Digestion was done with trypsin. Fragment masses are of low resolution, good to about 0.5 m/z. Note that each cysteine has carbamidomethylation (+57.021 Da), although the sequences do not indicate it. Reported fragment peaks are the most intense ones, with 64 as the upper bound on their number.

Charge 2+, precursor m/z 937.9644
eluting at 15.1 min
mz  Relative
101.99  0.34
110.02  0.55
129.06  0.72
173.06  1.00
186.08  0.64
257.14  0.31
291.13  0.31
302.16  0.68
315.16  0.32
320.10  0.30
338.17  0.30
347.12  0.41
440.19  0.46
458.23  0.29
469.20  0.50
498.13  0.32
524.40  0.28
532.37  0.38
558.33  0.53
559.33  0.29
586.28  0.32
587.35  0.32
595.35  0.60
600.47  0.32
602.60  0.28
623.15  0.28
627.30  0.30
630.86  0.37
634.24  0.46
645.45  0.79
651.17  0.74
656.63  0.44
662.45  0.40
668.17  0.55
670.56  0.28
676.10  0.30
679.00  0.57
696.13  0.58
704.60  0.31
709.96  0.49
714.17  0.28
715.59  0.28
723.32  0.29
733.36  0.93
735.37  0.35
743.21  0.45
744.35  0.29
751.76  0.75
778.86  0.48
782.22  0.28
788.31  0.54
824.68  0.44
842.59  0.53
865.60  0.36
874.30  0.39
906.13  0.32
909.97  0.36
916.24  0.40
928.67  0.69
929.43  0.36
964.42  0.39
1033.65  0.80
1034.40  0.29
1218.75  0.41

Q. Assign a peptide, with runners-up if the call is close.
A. TAEAGGVAGKGQDGSGGKAEK
Assignment confidence: 0.99
Other possibilities: nothing close

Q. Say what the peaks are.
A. y3 = 347.12 | y5 = 532.37 | y8 = 733.36 | y11 = 1033.65 | y13 = 1218.75 | y14++ = 645.45 | y16++ = 723.32 | b2 = 173.06 | b3 = 302.16 | b7 = 586.28 | y4-NH3 = 458.23 | b6-H2O = 469.20 | b9 or y16-H2O++ = 714.17

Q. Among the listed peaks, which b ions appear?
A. b2, b3 and b7.

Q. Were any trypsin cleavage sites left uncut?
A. n = 2; after K10 and K18.

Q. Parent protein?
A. Poly [ADP-ribose] polymerase 1 (Parp1, P11103), residues 88 to 108.

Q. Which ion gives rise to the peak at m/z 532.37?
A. The signal at m/z 532.37 corresponds to y5, namely the last 5 residues (GKAEK), charge 1+.